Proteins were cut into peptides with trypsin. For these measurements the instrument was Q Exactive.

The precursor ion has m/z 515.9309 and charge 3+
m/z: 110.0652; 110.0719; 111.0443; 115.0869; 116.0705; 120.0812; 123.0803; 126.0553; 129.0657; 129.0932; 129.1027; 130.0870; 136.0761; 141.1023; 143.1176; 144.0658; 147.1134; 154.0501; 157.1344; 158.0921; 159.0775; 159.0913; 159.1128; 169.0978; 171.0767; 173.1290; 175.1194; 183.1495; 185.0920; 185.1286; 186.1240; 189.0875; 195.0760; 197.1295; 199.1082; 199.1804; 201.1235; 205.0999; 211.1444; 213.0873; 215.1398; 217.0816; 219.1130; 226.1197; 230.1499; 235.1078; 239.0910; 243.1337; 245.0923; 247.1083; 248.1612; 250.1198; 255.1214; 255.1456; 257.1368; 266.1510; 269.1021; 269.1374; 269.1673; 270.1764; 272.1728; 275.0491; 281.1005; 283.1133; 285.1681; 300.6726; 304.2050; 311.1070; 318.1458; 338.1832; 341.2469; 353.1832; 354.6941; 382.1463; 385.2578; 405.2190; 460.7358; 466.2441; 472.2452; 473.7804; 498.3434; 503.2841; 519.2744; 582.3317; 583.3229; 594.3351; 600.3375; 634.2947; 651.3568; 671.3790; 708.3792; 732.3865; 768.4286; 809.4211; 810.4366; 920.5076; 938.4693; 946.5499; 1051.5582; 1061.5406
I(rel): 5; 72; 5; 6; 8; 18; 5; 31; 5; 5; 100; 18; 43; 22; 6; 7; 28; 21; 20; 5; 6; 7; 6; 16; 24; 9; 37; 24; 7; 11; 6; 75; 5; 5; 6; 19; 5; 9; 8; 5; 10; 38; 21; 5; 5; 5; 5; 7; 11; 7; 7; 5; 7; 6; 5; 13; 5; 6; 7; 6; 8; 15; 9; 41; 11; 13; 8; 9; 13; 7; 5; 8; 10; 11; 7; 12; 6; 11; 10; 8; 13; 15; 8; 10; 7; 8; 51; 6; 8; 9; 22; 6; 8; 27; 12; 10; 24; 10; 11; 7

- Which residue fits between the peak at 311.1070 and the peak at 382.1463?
  The spacing of 71.0393 matches alanine (A), whose residue mass is 71.0371.

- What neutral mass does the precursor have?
  (m/z − 1.00728) × 3 = 1544.771 Da.

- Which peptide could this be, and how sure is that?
  1. M(+15.99)YAIIETGGKQYR	99%

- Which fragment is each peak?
  Y immonium	136.0761
y1-NH3	158.0921
y1	175.1194
b2-CH4SO	247.1083
a2	283.1133
b2	311.1070
b3-CH4SO	318.1458
y2	338.1832
y6++	354.6941
b3	382.1463
y7++	405.2190
y8-H2O++	460.7358
y3	466.2441
y4	594.3351
y5	651.3568
y6	708.3792
y7	809.4211
y8	938.4693
y9	1051.5582
Another precursor seems to contribute: SEEPIELRTVHPAPPASTK (4+, m/z 515.53): y1 147.1134, b2 217.0816, y2 248.1612, y5 503.2841, y6 600.3375, y7 671.3790, y8 768.4286